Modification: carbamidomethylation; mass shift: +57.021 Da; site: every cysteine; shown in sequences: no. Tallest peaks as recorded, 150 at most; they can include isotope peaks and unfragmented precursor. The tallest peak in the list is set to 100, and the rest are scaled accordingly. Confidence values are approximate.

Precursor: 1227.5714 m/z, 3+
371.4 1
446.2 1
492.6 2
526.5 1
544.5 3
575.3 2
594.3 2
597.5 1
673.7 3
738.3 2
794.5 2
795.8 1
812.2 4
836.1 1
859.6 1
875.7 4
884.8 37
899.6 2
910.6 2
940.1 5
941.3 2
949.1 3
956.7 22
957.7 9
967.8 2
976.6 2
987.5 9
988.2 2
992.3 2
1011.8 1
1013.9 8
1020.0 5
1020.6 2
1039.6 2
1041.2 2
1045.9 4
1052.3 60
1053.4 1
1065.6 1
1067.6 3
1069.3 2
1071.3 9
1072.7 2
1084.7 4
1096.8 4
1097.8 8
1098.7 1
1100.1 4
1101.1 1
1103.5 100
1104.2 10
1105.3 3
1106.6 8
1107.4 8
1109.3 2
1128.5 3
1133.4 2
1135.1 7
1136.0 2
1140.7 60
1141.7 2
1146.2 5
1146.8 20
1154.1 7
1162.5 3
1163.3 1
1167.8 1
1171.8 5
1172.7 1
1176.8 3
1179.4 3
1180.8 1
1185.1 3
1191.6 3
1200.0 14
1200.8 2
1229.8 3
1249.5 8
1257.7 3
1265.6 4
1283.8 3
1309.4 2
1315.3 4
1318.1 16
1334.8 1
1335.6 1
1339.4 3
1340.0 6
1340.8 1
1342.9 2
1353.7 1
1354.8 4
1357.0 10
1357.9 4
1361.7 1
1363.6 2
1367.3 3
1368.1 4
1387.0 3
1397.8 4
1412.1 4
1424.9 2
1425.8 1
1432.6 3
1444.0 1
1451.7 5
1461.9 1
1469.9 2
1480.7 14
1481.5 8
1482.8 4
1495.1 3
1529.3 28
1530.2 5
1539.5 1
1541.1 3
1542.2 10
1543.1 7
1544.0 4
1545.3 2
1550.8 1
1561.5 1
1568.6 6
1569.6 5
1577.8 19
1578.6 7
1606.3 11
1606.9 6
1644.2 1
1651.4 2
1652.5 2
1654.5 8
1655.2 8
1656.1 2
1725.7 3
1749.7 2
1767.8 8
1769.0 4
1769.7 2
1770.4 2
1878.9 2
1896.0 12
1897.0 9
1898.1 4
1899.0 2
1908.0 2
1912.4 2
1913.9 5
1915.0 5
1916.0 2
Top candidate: EDEPGPPPEVHVWWEEPKWQGSQPWEQALGR, almost certain, 99%
PTMs: none; Elemental formula: C169H234N44O50; Mass error: -5.3 ppm; Matched intensity: 44%; Cleavage: one end was not made by the enzyme; Residues the ladder does not order: E1-E3, P8-E9, V10-H11, W14-E16, P17-W19, Q20-G21, P24-E26, Q27-L29, G30-R31
Identified fragments: 544.5 y5, 884.8 y15(2+), 956.7 y8, 987.5 y24(3+), 1052.3 y26(3+), 1067.6 y9-NH3, 1071.3 y27(3+), 1084.7 y9, 1097.8 y18-H2O(2+) or y28-NH3(3+), 1103.5 y28(3+), 1106.6 y18(2+), 1171.8 y10, 1172.7 y10 13C, 1200.0 y19(2+), 1249.5 y20(2+), 1283.8 b12, 1357.0 y12, 1357.9 y12 13C, 1367.3 y22(2+), 1451.7 b13-H2O, 1480.7 y24(2+), 1606.3 y27(2+), 1654.5 y28(2+), 1725.7 b29(2+), 1767.8 y15, 1769.0 y15 13C, 1896.0 b16-H2O, 1913.9 b16, 1915.0 b16 13C

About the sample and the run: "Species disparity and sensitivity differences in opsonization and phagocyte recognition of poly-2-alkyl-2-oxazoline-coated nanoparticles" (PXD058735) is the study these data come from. Digestion protease: trypsin. Setup: LTQ Orbitrap, CID. The fragment scans are low resolution (about ±0.5 m/z).